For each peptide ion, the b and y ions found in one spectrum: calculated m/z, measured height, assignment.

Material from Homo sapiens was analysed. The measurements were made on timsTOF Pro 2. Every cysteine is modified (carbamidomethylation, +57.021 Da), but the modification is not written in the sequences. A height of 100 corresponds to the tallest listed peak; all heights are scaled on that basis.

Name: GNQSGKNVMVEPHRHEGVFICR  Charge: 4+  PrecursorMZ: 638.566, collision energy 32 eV
335.150 (13.3) = y2+
440.721 (32.0) = y7++
595.302 (93.3) = y4+
686.322 (13.3) = b7+
704.357 (20.0) = y11++
751.392 (100.0) = y6+
768.878 (52.0) = y12++
818.412 (13.3) = y13++
883.932 (30.7) = y14++

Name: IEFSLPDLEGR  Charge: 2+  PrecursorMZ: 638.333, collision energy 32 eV
243.134 (30.2) = b2+
361.183 (12.3) = y3+
390.202 (29.6) = b3+
474.267 (36.9) = y4+
477.234 (29.1) = b4+
589.294 (11.7) = y5+
686.347 (100.0) = y6+
687.371 (27.4) = b6+
799.431 (15.6) = y7+
886.463 (5.6) = y8+
1033.531 (48.0) = y9+
1044.525 (13.4) = b9+
1162.574 (12.9) = y10+

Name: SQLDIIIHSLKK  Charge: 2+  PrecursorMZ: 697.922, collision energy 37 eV
444.209 (100.0) = b4+
612.383 (81.2) = y5+
725.467 (22.6) = y6+
783.461 (58.5) = b7+
838.551 (90.6) = y7+
951.635 (24.5) = y8+
1066.662 (18.9) = y9+
1120.636 (24.5) = b10+
1179.746 (100.0) = y10+

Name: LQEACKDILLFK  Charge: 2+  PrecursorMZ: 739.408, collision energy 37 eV
242.150 (100.0) = b2+
294.181 (48.3) = y2+
371.193 (53.5) = b3+
407.265 (77.6) = y3+
442.230 (55.2) = b4+
520.349 (43.1) = y4+
602.260 (11.2) = b5+
633.433 (24.1) = y5+
730.355 (19.0) = b6+
748.460 (60.4) = y6+
845.382 (19.0) = b7+
876.555 (8.6) = y7+
958.466 (9.5) = b8+
1036.586 (19.0) = y8+
1071.550 (30.2) = b9+
1107.623 (46.6) = y9+
1184.634 (9.5) = b10+
1236.666 (39.6) = y10+
1331.703 (8.6) = b11+